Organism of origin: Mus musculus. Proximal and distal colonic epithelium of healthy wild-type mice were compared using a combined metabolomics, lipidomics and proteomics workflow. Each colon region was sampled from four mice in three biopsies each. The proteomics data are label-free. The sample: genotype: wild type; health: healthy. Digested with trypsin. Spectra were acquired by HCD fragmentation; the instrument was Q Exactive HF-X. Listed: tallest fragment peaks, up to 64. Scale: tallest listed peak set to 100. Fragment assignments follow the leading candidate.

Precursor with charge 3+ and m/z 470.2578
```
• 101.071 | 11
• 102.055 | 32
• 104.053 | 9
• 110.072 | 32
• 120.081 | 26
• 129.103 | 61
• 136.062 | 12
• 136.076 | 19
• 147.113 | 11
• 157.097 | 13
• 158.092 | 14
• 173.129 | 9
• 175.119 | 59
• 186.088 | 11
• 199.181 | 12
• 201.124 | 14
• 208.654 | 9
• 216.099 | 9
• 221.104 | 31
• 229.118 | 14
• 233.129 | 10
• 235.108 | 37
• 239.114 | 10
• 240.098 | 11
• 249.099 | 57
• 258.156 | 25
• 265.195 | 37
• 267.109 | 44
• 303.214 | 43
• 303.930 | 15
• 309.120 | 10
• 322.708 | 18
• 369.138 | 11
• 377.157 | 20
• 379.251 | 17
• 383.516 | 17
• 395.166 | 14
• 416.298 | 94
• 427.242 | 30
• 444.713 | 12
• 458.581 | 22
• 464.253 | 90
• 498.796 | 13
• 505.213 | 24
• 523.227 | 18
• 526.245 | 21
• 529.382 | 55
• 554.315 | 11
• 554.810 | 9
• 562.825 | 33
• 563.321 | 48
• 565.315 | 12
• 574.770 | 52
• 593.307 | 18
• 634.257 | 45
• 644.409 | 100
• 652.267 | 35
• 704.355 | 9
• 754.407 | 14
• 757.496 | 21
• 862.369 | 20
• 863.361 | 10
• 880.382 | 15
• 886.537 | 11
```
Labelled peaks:
175.119 y1
303.214 y2
416.298 y3
208.654 y3^2
529.382 y4
265.195 y4^2
644.409 y5
322.708 y5^2
757.496 y6
379.251 y6^2
886.537 y7
427.242 y10^3
267.109 b2
395.166 b3
523.227 b4
652.267 b5
880.382 b7
158.092 y1-17
498.796 y8-18^2
562.825 y9-18^2
563.321 y9-17^2
249.099 b2-18
377.157 b3-18
505.213 b4-18
634.257 b5-18
862.369 b7-18
863.361 b7-17
102.055 a1
239.114 a2
464.253 precursor-18^3
201.124 int(LD-28)
229.118 int(LD)
101.071 Imm-Q
110.072 Imm-H
Candidate sequences:
  EHQQELDILKR (confidence 99%)
Chemical formula: C60H101N19O20; Calculated mass: 1407.7470 Da; Precursor error: +3.2 ppm; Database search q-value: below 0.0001; Taxon: Mus musculus